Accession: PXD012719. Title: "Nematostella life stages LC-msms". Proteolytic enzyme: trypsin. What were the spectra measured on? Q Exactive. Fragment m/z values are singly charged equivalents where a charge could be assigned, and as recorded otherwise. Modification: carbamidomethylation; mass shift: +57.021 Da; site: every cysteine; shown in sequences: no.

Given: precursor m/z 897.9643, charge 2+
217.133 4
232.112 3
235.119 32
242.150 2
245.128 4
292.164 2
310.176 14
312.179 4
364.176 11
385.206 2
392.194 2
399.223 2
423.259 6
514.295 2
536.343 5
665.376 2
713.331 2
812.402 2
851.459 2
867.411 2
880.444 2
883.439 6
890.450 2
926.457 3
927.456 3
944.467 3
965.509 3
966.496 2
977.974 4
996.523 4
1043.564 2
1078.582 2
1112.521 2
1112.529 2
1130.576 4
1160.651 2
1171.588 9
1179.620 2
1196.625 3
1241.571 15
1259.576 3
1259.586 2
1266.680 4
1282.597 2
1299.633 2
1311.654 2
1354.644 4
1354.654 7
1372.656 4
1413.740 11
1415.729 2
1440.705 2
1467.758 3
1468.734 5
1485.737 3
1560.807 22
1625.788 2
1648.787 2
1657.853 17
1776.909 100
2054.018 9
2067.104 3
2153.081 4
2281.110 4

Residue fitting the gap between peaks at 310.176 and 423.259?
Gap of 113.083 observed, consistent with residue mass 113.084 for leucine or isoleucine (L/I).

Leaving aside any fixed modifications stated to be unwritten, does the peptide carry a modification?
No, nothing to report.

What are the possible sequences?
1. HPFFSTINWELLYK (99%)

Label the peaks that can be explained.
217.133 int. PF-CO
235.119 b2
245.128 int. PF
292.164 y2-H2O
310.176 y2
364.176 b3-H2O
392.194 int. PFF
423.259 y3
536.343 y4
665.376 y5
812.402 b7-H2O
851.459 y6
926.457 b8-H2O
927.456 b8-H2O isotope
944.467 b8
965.509 y7
1078.582 y8
1112.529 b9-H2O
1179.620 y9
1241.571 b10-H2O
1259.586 b10
1266.680 y10
1354.654 b11-H2O
1372.656 b11
1413.740 y11
1467.758 b12-H2O
1468.734 b12-NH3
1485.737 b12
1560.807 y12
1648.787 b13
1657.853 y13